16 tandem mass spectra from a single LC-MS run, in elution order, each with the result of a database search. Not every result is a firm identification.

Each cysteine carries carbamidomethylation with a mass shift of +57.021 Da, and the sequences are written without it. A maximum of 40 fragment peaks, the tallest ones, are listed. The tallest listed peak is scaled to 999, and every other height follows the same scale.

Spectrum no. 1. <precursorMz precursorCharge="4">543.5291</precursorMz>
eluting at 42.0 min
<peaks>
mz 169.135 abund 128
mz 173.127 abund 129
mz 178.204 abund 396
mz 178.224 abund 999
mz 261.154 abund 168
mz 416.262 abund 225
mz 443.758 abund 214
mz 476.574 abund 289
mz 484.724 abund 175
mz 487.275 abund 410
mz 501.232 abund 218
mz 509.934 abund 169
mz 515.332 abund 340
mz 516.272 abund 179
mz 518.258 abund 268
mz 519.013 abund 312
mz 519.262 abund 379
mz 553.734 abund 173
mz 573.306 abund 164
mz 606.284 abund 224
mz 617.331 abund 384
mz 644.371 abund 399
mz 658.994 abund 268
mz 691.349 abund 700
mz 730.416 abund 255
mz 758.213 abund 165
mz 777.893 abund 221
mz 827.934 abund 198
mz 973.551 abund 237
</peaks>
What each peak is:
y17+++	691.349
y5	617.331
y4	518.258
y16+++	658.994
y6	730.416
b13++	777.893
y4-NH3	501.232
y2	261.154
a2	169.135
Best candidate: VPFGHAHNHAK[+114.0429]MIVQENK
Certainty: highly likely, 90%

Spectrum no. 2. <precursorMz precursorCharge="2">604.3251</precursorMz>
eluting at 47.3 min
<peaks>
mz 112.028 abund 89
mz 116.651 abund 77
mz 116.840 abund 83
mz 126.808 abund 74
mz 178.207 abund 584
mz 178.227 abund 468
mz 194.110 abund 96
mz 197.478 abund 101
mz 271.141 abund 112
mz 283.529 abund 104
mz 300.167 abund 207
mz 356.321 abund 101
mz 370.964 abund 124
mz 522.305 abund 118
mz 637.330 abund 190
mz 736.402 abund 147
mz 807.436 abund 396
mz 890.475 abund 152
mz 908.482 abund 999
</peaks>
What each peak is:
y8	908.482
y7	807.436
b2	300.167
y5	637.330
y8-H2O	890.475
y6	736.402
y4	522.305
Best candidate: GK[+114.0429]TAVDTVFR
Certainty: almost certain, 99%

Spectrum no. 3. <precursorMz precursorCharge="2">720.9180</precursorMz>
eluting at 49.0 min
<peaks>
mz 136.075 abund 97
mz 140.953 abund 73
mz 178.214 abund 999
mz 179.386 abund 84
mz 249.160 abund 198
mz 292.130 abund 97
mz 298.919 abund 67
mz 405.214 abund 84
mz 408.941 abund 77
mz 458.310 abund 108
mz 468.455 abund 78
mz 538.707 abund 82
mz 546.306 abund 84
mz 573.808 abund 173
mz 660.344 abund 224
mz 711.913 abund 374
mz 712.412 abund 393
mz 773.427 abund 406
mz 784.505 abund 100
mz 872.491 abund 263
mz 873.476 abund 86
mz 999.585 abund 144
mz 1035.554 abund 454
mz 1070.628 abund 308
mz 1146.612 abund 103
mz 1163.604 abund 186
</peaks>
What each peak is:
precursor-NH3++	712.412
precursor-H2O++	711.913
y10	1070.628
y9	999.585
y4	458.310
y7	784.505
Best candidate: QK[+114.0429]ASQNLVVLAR
Certainty: highly likely, 90%

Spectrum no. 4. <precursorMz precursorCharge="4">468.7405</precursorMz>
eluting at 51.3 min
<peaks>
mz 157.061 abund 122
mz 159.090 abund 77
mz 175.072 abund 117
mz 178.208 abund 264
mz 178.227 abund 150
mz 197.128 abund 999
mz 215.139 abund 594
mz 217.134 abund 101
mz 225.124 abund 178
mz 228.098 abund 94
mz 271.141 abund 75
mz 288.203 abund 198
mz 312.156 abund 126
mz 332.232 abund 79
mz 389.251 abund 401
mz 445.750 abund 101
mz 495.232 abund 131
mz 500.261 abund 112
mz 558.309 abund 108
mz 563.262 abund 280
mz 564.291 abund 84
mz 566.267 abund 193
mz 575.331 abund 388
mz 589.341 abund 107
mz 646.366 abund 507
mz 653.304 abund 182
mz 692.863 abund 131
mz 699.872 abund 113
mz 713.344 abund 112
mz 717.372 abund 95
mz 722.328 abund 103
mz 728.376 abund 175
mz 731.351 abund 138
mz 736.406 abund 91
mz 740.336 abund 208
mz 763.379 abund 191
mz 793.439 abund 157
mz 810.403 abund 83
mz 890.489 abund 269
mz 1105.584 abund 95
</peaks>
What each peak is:
a2	215.139
y4	646.366
y2	389.251
y3	575.331
y6	890.489
y13-NH3++	763.379
b2-H2O	225.124
y12++	728.376
y5	793.439
y11++	692.863
b3-H2O	312.156
SS-H2O internal	157.061
SS internal	175.072
AWK[+114.0429] internal	500.261
y3-NH3	558.309
y6++	445.750
y8	1105.584
W immonium	159.090
Best candidate: EISSAAAHSQPFAWK[+114.0429]K
Certainty: almost certain, 98%

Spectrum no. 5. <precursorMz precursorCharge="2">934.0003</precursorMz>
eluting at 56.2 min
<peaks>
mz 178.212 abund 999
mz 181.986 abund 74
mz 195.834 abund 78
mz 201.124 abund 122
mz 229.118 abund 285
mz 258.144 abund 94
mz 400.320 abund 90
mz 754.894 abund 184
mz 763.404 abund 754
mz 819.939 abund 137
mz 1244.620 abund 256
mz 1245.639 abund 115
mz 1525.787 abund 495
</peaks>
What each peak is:
y12++	763.404
y12	1525.787
b2	229.118
y9	1244.620
y12-NH3++	754.894
y13++	819.939
a2	201.124
y2-NH3	258.144
Best candidate: EVLPALENNK[+114.0429]EQIQK
Certainty: about even, 60%

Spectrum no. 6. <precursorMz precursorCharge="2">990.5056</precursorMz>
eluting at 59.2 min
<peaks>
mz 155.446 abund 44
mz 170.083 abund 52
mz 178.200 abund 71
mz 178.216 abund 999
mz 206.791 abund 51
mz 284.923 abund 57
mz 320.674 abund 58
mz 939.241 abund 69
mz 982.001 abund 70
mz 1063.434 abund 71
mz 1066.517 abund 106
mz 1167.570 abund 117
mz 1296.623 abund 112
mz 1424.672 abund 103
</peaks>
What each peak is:
y10	1167.570
y11	1296.623
y9	1066.517
y12	1424.672
precursor-NH3++	982.001
Best candidate: LLSK[+114.0429]QETGTEFSQELR
Certainty: highly likely, 90%

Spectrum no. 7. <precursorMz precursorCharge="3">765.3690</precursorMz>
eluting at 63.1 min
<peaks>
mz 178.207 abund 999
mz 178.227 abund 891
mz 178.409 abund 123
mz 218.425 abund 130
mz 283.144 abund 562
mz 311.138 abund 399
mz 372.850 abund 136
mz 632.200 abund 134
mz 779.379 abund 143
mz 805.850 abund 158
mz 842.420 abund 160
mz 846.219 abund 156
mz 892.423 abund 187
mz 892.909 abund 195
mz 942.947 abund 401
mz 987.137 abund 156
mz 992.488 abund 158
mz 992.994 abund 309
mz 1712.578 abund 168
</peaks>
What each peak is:
a2	283.144
y15++	942.947
b2	311.138
y16++ 13C	992.994
y14++	892.423
y16++	992.488
Best candidate: FYVTTCVGK[+114.0429]SFHTYDVQK
Certainty: about even, 40%
Also possible: FYVTTCVGKSFHTYDVQK[+114.0429] (less likely, 20%)
The doubt is over which residue is modified.

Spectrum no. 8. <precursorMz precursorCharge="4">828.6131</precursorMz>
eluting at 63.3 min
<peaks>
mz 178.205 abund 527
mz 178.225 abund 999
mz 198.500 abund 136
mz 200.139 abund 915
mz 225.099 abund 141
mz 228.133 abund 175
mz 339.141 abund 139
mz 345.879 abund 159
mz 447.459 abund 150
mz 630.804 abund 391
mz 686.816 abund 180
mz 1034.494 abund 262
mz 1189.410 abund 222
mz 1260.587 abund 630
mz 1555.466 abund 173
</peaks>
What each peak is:
a2	200.139
y11	1260.587
y11++	630.804
y9	1034.494
b2	228.133
Best candidate: NICEGGEEMDNK[+114.0429]FGVEQPEGDEDLTKEK
Certainty: about even, 60%

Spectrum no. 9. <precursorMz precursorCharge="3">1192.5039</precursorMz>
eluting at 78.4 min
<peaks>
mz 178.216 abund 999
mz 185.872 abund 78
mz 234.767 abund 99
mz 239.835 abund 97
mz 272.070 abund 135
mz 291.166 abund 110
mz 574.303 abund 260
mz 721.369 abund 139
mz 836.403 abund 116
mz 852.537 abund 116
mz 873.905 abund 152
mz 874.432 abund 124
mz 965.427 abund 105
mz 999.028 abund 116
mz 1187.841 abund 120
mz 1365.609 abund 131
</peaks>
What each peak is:
y5	574.303
y14++	873.905
y6	721.369
b2-NH3	272.070
y7	836.403
y3	291.166
y8	965.427
Best candidate: QCLEDSDAGASNEYDSSPAAWNK[+114.0429]EDFPWSGK
Certainty: about even, 60%

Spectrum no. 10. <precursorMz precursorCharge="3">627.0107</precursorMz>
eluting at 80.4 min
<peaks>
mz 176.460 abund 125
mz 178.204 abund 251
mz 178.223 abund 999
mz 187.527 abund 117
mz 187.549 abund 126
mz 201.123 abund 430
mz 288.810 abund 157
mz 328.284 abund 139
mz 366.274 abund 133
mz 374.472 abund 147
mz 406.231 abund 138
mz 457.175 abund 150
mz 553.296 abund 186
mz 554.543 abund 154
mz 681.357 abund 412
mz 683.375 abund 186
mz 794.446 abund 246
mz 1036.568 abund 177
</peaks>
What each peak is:
a2	201.123
y6	681.357
y7	794.446
y5	553.296
y11++	683.375
y9	1036.568
y4	406.231
Best candidate: EVATLSK[+114.0429]ELLQFTASK
Certainty: highly likely, 90%

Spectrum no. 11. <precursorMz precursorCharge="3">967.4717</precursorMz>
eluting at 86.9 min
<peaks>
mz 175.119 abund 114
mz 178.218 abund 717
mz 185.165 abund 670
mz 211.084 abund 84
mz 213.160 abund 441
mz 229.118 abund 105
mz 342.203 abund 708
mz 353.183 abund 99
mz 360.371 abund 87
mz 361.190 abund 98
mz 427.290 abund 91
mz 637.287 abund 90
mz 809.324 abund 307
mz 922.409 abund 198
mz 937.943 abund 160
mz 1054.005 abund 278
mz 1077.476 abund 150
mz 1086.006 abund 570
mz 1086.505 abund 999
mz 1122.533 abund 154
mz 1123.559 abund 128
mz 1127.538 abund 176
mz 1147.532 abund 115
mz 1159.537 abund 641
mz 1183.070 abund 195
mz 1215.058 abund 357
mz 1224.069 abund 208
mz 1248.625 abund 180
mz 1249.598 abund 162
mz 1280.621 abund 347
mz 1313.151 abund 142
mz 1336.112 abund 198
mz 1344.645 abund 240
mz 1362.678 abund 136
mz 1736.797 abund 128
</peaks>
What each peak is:
y17++ 13C	1086.505
b3	342.203
a2	185.165
y18++	1159.537
y17++	1086.006
b2	213.160
y19-NH3++	1215.058
y6	809.324
y17-CH4SO++	1054.005
y21++	1344.645
y7	922.409
y21-NH3++	1336.112
y18-CH4SO++	1127.538
y9	1122.533
y17-NH3++	1077.476
b19-H2O++	1123.559
y13	1736.797
y1	175.119
VE internal	229.118
y4	637.287
Best candidate: LVEIQFPAEHGWK[+114.0429]ESLLGDM[+15.9949]EWR
Certainty: highly likely, 90%

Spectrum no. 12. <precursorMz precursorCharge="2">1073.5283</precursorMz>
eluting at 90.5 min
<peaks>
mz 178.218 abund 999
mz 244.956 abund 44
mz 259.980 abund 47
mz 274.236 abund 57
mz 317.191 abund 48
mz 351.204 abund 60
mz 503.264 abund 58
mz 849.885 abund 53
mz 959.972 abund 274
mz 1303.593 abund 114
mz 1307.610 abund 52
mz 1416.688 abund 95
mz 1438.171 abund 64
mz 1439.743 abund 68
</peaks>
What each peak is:
y15++	959.972
y11	1303.593
y12	1416.688
y3	351.204
PYK[+114.0429] internal	503.264
Best candidate: NLPYK[+114.0429]ITAEEMYDIFGK
Certainty: highly likely, 90%

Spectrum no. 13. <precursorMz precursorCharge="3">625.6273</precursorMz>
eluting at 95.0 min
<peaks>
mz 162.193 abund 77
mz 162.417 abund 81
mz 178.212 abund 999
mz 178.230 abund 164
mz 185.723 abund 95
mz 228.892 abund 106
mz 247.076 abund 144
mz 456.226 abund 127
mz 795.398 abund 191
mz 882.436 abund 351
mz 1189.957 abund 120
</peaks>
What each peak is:
y8	882.436
y7	795.398
b2	247.076
Best candidate: MDFK[+114.0429]EDLSGIAEMFK
Certainty: about even, 60%

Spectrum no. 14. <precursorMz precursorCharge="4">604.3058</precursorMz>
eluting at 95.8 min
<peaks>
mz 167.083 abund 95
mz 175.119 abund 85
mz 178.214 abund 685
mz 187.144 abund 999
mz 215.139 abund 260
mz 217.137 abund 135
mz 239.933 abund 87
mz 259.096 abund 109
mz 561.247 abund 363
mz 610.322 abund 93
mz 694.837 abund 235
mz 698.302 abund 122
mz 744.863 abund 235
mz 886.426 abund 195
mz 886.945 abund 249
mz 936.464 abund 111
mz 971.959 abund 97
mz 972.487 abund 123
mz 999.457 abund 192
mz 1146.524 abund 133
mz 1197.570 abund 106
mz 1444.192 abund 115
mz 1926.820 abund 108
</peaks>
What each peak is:
a2	187.144
y4	561.247
b2	215.139
y10++	694.837
y14++	886.426
y8	999.457
y9	1146.524
y5	698.302
y1	175.119
Best candidate: TLEEAVGNIVK[+114.0429]FLGMHPCER
Certainty: highly likely, 90%

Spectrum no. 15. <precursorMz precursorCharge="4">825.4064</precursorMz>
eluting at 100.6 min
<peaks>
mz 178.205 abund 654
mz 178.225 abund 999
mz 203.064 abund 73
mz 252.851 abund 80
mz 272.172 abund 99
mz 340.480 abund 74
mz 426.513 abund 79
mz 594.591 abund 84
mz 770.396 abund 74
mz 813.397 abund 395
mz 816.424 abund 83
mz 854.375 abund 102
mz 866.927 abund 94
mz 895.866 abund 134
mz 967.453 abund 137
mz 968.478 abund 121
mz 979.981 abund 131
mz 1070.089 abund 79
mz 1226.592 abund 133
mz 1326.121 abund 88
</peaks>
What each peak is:
y6	813.397
b9	967.453
y10	1226.592
y16++	979.981
b8	854.375
y14++	866.927
Best candidate: CPADEPLAIMK[+114.0429]PEIVFFGENLPEQFHR
Certainty: about even, 60%

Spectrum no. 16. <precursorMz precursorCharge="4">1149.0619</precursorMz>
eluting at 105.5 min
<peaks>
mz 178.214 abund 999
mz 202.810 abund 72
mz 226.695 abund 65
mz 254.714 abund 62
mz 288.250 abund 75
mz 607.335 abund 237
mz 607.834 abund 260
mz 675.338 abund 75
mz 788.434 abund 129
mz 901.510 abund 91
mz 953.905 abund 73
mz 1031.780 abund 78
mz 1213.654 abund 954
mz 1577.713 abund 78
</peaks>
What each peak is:
y9	1213.654
y9++ 13C	607.834
y9++	607.335
y5	788.434
y6	901.510
b29++	1577.713
y4	675.338
Best candidate: FNAGDLLQIVNQDDANWWQACHVEGGSAGLIPSQLLEEK[+114.0429]R
Certainty: about even, 60%

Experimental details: The analysed material came from Homo sapiens. Conditions of this sample: strain: HEK293T; material: cells; genotype: mysterin RING finger mutant (H4014N) overexpression; extract: K-ε-GG ubiquitin remnant peptide enrichment. Cleaved with trypsin. Tandem mass spectra were obtained on Orbitrap Fusion Lumos by means of HCD fragmentation.